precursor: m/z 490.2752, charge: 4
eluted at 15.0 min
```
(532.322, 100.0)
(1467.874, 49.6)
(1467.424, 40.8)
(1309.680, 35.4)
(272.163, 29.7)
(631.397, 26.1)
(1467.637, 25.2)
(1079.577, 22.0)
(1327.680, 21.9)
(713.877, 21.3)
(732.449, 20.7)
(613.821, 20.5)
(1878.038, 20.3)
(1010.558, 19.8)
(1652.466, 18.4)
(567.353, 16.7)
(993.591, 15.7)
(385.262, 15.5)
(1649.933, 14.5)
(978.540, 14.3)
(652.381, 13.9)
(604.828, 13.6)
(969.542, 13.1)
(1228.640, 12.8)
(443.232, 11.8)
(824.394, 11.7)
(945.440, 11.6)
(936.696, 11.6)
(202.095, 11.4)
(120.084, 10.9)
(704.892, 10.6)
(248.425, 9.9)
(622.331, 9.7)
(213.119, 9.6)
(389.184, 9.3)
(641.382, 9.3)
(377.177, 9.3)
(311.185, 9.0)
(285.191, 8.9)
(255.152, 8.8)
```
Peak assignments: y(4) = 532.32, b(13)-H2O = 1309.68, y(5) = 631.40, b(11)-H2O = 1079.58, b(13) = 1327.68, b(14)²⁺ = 713.88, b(12)²⁺ = 613.82, b(10) = 1010.56, b(6) = 652.38, b(12)-H2O²⁺ = 604.83, b(13)³⁺ = 443.23
Peptide: RNGKPVTTGVSETVFLPR
Confidence: 90%
Modified residues: none | Chemical formula: C86H144N26O26 | Precursor mass error: -1.4 ppm | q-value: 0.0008 | Source protein: HLA class II histocompatibility antigen, DR alpha chain (HLA-DRA, P01903) | Taxon: Homo sapiens | Neutral mass: 1957.072 Da

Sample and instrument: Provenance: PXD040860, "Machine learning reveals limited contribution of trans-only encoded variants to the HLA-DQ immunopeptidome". Species: Homo sapiens. Experimental condition: run type: fraction series; strain: IHW09052; material: HLA-homozygous B lymphoblastoid cells; medium: RPMI with 15% fetal bovine serum and sodium pyruvate; extract: HLA-DQ-bound peptides (SPVL3 antibody affinity eluate); fraction: RP-HPLC fraction 22. Protease treatment was omitted before the peptides were measured. Which instrument? TripleTOF 5600.